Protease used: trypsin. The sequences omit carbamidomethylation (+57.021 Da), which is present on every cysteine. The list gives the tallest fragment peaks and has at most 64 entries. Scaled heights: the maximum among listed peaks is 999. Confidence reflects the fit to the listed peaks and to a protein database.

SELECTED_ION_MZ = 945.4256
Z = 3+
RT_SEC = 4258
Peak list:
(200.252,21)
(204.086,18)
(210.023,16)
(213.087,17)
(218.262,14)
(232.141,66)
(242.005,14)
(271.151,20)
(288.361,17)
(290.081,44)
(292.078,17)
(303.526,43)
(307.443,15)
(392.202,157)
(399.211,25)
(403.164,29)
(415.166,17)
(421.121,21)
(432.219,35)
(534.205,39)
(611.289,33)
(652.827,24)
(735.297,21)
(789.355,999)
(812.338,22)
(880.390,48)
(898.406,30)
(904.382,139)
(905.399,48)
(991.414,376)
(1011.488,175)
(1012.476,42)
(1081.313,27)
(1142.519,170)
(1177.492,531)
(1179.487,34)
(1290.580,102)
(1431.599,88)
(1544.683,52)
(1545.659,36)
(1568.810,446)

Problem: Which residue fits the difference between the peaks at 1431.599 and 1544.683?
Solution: Measured gap 113.084 versus residue mass 113.084: a match to leucine or isoleucine (L/I).

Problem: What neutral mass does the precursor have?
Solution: 2833.255 Da, found by subtracting 1.00728 from the m/z and multiplying the difference by 3.

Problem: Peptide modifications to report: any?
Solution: No, none.

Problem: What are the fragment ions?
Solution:
mz,ion
232.141,y2
432.219,y4
789.355,y7
904.382,y8
991.414,y9
1177.492,y10
1290.580,y11
271.151,b2
399.211,b3
611.289,b5
898.406,b8
1011.488,b9
1142.519,b10
1431.599,b12
1544.683,b13
880.390,b8-H2O
213.087,int(PD)
290.081,int(CE)
292.078,int(MC)
403.164,int(CEL)
421.121,int(MCE)
534.205,int(IMCE)

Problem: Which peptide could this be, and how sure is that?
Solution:
#1 NRQPDEGTIMCELLWSDPMEAEGR 0.99

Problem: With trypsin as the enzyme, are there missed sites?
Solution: It contains 1, located after R2.

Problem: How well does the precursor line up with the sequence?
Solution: Compared with the calculated m/z (945.4229), the error amounts to +2.8 ppm.